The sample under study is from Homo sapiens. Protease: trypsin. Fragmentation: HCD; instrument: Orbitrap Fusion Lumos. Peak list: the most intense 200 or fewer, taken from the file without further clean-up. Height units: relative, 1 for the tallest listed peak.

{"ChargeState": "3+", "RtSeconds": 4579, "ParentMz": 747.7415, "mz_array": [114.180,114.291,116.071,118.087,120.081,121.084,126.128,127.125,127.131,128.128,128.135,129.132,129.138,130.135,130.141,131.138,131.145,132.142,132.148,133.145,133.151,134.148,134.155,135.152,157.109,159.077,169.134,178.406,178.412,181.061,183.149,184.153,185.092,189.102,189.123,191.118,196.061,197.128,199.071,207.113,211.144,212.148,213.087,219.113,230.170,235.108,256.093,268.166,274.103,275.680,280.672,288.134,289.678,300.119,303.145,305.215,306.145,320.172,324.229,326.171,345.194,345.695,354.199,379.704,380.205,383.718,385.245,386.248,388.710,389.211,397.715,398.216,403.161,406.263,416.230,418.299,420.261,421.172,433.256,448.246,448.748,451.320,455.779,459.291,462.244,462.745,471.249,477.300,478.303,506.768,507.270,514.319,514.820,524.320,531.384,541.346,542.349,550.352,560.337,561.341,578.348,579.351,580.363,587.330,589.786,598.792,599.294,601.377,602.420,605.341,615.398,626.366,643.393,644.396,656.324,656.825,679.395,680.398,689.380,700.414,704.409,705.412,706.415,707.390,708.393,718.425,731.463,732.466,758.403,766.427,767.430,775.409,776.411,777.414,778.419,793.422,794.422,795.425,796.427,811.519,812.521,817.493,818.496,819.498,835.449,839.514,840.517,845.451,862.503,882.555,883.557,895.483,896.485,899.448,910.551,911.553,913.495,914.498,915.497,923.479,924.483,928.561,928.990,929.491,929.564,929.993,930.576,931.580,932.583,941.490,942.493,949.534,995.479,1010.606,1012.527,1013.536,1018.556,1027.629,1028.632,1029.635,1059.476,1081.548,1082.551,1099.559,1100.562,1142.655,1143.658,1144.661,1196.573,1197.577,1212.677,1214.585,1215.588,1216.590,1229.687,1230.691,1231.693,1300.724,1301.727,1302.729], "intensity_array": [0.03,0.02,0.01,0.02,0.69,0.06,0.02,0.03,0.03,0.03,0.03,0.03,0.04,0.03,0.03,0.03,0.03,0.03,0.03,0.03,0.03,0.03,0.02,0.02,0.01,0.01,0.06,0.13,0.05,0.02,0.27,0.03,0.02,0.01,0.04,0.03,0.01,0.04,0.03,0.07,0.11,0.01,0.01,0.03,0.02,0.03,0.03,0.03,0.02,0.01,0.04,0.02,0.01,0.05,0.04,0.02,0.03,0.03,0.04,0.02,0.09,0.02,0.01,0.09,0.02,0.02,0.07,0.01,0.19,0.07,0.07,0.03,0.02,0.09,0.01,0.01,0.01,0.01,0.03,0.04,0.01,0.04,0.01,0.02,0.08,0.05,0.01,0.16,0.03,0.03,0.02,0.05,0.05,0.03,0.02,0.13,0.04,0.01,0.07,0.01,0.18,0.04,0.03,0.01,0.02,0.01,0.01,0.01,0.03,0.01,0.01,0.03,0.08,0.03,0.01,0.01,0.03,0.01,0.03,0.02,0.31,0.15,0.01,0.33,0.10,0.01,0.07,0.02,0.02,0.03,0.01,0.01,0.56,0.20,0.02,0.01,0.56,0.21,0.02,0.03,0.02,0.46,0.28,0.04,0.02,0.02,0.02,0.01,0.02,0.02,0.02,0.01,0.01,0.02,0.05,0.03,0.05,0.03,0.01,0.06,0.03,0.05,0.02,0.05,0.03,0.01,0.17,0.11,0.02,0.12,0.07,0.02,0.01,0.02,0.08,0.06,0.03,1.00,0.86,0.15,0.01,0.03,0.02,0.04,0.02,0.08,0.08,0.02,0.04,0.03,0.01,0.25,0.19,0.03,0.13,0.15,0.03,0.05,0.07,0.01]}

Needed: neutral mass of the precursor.
Taking the proton mass 1.00728 off the m/z and then multiplying by 3 gives 2240.203 Da.

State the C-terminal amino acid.
Valine, V.

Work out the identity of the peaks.
118.087 = y1 +V; 189.123 = y2 +A; 385.245 = y4 +PV; 541.346 = y5 +R; 704.409 = y6 +Y; 817.493 = y7 +L; 930.576 = y8 +I; 1027.629 = y9 +P; 514.319 = y9(2+); 1142.655 = y10 +D; 1229.687 = y11 +S; 1300.724 = y12 +A; 406.263 = b1 +[+304.2071]-T; 477.300 = b2 +A; 578.348 = b3 +T; 707.390 = b4 +E; 794.422 = b5 +S; 941.490 = b6 +F; 1012.527 = b7 +A; 1099.559 = b8 +S; 1214.585 = b9 +D; 928.990 = b14(2+); 524.320 = y5-17; 1010.606 = y9-17; 459.291 = b2-18; 560.337 = b3-18; 689.380 = b4-18; 776.411 = b5-18; 923.479 = b6-18; 1081.548 = b8-18; 1196.573 = b9-18; 550.352 = a3; 679.395 = a4; 766.427 = a5; 913.495 = a6; 159.077 = int. AS; 169.134 = int. PV-28; 183.149 = int. PI-28; 185.092 = int. DP-28; 191.118 = int. FA-28; 197.128 = int. PV; 207.113 = int. SF-28; 211.144 = int. PI; 213.087 = int. DP; 219.113 = int. FA; 235.108 = int. SF; 256.093 = int. ASD-18; 268.166 = int. PVA; 274.103 = int. ASD; 288.134 = int. SFA-18; 300.119 = int. SDP; 306.145 = int. SFA; 320.172 = int. YR; 324.229 = int. PIL; 326.171 = int. DPI; 421.172 = int. FASD; 433.256 = int. LYR; 643.393 = int. PILYR; 120.081 = imm. F; 305.215 = whole tag; 126.128 = tag reporter; 127.125 = tag reporter; 127.131 = tag reporter; 128.128 = tag reporter; 128.135 = tag reporter; 129.132 = tag reporter; 129.138 = tag reporter; 130.135 = tag reporter; 130.141 = tag reporter; 131.138 = tag reporter; 131.145 = tag reporter; 132.142 = tag reporter; 132.148 = tag reporter; 133.145 = tag reporter; 133.151 = tag reporter; 134.148 = tag reporter; 134.155 = tag reporter; 135.152 = tag reporter; 121.084 = imm. F M+1; 184.153 = int. PI-28 M+1; 212.148 = int. PI M+1; 386.248 = y4 M+1; 478.303 = b2 M+1; 514.820 = y9(2+) M+1; 542.349 = y5 M+1; 561.341 = b3-18 M+1; 579.351 = b3 M+1; 644.396 = int. PILYR M+1; 680.398 = a4 M+1; 705.412 = y6 M+1; 706.415 = y6 M+2; 708.393 = b4 M+1; 767.430 = a5 M+1; 777.414 = b5-18 M+1; 778.419 = b5-18 M+2; 795.425 = b5 M+1; 796.427 = b5 M+2; 818.496 = y7 M+1; 819.498 = y7 M+2; 914.498 = a6 M+1; 915.497 = a6 M+2; 924.483 = b6-18 M+1; 931.580 = y8 M+1; 932.583 = y8 M+2; 942.493 = b6 M+1; 1013.536 = b7 M+1; 1028.632 = y9 M+1; 1029.635 = y9 M+2; 1082.551 = b8-18 M+1; 1100.562 = b8 M+1; 1143.658 = y10 M+1; 1144.661 = y10 M+2; 1197.577 = b9-18 M+1; 1215.588 = b9 M+1; 1216.590 = b9 M+2; 1230.691 = y11 M+1; 1231.693 = y11 M+2; 1301.727 = y12 M+1; 1302.729 = y12 M+2

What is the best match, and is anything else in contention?
1. [+304.2071]-TATESFASDPILYRPVAV | 99%

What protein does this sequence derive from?
Pyruvate kinase PKM (PKM, P14618), residues 93 to 110.

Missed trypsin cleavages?
It has none.

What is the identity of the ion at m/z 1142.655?
Peak m/z 1142.655 -> y10: the last 10 residues (DPILYRPVAV), charge 1+.